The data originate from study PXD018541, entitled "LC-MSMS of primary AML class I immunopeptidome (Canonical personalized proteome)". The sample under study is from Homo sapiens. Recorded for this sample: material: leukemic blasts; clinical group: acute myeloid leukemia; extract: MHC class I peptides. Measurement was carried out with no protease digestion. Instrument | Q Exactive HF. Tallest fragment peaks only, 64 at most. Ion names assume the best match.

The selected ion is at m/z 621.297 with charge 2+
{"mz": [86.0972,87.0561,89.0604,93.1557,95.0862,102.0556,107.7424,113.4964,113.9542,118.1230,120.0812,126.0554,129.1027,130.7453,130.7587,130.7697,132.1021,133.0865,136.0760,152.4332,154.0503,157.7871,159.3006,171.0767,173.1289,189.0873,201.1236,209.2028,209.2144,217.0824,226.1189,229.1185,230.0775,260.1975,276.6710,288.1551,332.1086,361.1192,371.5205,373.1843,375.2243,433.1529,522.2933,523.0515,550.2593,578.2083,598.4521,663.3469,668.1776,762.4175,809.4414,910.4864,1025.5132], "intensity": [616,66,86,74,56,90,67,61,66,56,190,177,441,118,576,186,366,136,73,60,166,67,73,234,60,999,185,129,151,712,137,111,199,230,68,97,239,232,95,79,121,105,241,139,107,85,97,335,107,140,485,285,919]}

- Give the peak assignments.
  [(132.1021, "y1 +L"), (260.1975, "y2 +K"), (375.2243, "y3 +D"), (522.2933, "y4 +F"), (809.4414, "y7 +SSL"), (910.4864, "y8 +T"), (1025.5132, "y9 +D"), (217.0824, "b2 +SE"), (332.1086, "b3 +D"), (433.1529, "b4 +T"), (189.0873, "a2"), (173.1289, "int SL-CO"), (201.1236, "int SL"), (288.1551, "int SSL"), (86.0972, "Imm-L/I"), (102.0556, "Imm-E"), (120.0812, "Imm-F")]

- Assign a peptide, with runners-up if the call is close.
  SEDTSSLFDKL
Match probability: 99%

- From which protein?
  Hypoxia-inducible factor 1-alpha (HIF1A, Q16665), residues 380 to 390.